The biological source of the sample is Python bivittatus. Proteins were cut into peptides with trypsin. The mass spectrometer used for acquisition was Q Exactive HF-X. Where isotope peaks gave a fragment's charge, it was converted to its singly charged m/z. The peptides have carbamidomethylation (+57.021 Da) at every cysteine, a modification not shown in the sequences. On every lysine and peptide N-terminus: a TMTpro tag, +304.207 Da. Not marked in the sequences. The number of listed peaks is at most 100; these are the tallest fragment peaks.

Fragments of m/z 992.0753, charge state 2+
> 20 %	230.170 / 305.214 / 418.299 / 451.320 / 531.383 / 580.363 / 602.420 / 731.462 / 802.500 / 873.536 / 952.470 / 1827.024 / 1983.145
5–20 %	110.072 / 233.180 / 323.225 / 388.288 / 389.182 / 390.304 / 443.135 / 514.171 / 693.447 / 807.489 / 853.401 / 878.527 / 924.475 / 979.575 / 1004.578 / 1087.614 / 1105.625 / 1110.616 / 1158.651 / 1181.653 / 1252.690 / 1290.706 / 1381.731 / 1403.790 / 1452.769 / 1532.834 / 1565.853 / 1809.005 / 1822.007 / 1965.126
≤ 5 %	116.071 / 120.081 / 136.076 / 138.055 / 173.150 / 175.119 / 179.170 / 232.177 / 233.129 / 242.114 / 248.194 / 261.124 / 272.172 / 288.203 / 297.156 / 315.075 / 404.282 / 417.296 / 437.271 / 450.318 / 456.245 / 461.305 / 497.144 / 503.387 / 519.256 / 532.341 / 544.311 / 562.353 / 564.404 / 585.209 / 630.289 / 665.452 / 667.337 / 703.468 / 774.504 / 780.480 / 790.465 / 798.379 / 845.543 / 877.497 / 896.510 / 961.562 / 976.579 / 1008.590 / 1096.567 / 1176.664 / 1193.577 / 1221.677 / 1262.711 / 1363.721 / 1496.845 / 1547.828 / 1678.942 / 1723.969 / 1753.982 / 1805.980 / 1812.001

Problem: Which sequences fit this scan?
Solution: LLAEAAMTANLEK
Reliability: 99%
Other candidates: nothing close

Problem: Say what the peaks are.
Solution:
* 305.214 = cleaved tag
* 390.304 = a1
* 418.299 = b1
* 451.320 = y1
* 503.387 = a2
* 531.383 = b2
* 562.353 = y2-H2O
* 580.363 = y2
* 602.420 = b3
* 693.447 = y3
* 703.468 = a4
* 731.462 = b4
* 774.504 = a5
* 790.465 = y4-NH3
* 802.500 = b5
* 807.489 = y4
* 845.543 = a6
* 873.536 = b6
* 878.527 = y5
* 961.562 = y6-H2O
* 976.579 = a7
* 979.575 = y6
* 1004.578 = b7
* 1087.614 = b8-H2O
* 1105.625 = b8
* 1110.616 = y7
* 1158.651 = b9-H2O
* 1176.664 = b9
* 1181.653 = y8
* 1252.690 = y9
* 1262.711 = a10
* 1290.706 = b10
* 1363.721 = y10-H2O
* 1381.731 = y10
* 1403.790 = b11
* 1452.769 = y11
* 1532.834 = b12
* 1565.853 = y12
* 1983.145 = parent

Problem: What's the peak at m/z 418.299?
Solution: You are looking at b1 at m/z 418.299, which corresponds to the first residue (L), charge 1+.

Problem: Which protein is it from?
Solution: long-chain-fatty-acid--CoA ligase (ACSL3, A0A9F2NR38), residues 549 to 561.

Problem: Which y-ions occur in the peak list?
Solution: y1, y2, y3, y4, y5, y6, y7, y8, y9, y10, y11 and y12.

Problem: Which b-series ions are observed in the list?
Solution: b1, b2, b3, b4, b5, b6, b7, b8, b9, b10, b11 and b12.